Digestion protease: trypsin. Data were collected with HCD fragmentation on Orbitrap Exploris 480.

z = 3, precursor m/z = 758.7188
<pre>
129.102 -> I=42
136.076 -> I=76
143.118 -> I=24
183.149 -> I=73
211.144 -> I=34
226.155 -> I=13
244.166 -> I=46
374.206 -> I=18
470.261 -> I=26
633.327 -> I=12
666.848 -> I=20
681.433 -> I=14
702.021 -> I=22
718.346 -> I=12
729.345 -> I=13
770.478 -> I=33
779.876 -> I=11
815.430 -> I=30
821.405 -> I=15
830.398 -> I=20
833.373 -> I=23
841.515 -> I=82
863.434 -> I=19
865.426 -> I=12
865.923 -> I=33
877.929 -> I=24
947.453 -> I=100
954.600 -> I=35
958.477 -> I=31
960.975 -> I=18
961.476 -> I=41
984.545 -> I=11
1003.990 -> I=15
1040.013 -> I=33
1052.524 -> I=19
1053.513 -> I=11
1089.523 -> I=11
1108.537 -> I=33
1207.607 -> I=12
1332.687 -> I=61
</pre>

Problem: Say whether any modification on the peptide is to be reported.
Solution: No modification to report.

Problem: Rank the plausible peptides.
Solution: AVPIYATTSYVFKDSEQAAGR
Probability: 0.99
Next best: none in contention

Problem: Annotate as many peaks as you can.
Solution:
* 718.346 = y7
* 833.373 = y8 +D
* 961.476 = y9 +K
* 1108.537 = y10 +F
* 1207.607 = y11 +V
* 729.345 = y13++ +SY
* 779.876 = y14++ +T
* 830.398 = y15++ +T
* 865.923 = y16++ +A
* 947.453 = y17++ +Y
* 1003.990 = y18++ +I
* 1052.524 = y19++ +P
* 702.021 = y19+++
* 821.405 = y15-H2O++
* 877.929 = b16-H2O++
* 143.118 = a2
* 374.206 = int. PIY
* 136.076 = immonium Y
Probable co-eluting peptide: KIVLASSAAIYGDNPTVPKLETMYPEPK [z=4] - y2 244.166, y4 470.261, y5 633.327, b8 770.478, b9 841.515, b10 954.600, y11 1332.687